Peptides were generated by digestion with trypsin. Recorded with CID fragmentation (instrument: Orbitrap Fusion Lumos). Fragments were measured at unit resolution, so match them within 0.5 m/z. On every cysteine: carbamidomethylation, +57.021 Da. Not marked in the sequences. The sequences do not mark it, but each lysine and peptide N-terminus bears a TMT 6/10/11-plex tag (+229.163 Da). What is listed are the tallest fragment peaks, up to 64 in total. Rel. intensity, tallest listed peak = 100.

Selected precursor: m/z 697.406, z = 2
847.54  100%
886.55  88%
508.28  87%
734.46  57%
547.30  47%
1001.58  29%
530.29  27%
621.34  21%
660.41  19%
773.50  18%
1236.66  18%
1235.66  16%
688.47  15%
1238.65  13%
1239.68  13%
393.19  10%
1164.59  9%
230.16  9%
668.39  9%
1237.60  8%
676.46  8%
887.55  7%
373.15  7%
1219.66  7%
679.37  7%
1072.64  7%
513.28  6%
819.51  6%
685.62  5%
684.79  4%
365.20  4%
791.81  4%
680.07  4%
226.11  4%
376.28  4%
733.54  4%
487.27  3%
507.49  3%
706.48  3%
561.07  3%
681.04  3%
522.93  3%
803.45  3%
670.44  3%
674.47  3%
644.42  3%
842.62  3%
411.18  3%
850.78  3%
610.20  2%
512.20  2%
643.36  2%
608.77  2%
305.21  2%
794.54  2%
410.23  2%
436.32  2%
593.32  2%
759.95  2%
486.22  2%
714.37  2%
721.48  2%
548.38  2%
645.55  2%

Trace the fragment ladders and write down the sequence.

For the precursor at m/z 697.406 in charge state 2+, the neutral mass is 1392.797 Da.

Starting from water plus a proton (19.018), the y series reads from the C-terminus:
y? 547.30: +528.28 = residues not identified by this step
y? 660.41: +113.11 = L/I
y? 773.50: +113.09 = L/I
y? 886.55: +113.05 = L/I
y? 1001.58: +115.03 = D
From the last y ion to the whole peptide (MH+): 392.22 = Y with the terminal +229.16

We read the b series from the N-terminus, starting from a proton (1.007):
b1 393.19: +392.18 = Y with the terminal +229.16
b2 508.28: +115.09 = D
b3 621.34: +113.06 = L/I
b4 734.46: +113.12 = L/I
b5 847.54: +113.08 = L/I
b7 1072.64: +225.10 = maybe P + Q; order not shown
b8 1219.66: +147.02 = F
Step from the last b ion to MH+ less water: 156.13 = R

That gives YDLLL{225.10}FR; these steps do not settle the rest. L stands for leucine or isoleucine, which have the same mass.

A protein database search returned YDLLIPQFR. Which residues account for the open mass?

225.10 = PQ (calculated 225.111)
Whole peptide: calculated 1392.797 Da, measured 1392.797.

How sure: 0.99
Peak annotations: 847.54 (b5); 886.55 (y7); 508.28 (b2); 734.46 (b4); 547.30 (y4); 1001.58 (y8); 530.29 (y4-NH3); 621.34 (b3); 660.41 (y5); 773.50 (y6); 688.47 (p-H2O++); 393.19 (b1); 887.55 (y7 M+1); 1219.66 (b8); 1072.64 (b7); 819.51 (a5); 365.20 (a1); 706.48 (a4); 643.36 (y5-NH3); 305.21 (y2-NH3); 593.32 (a3); 548.38 (y4 M+1)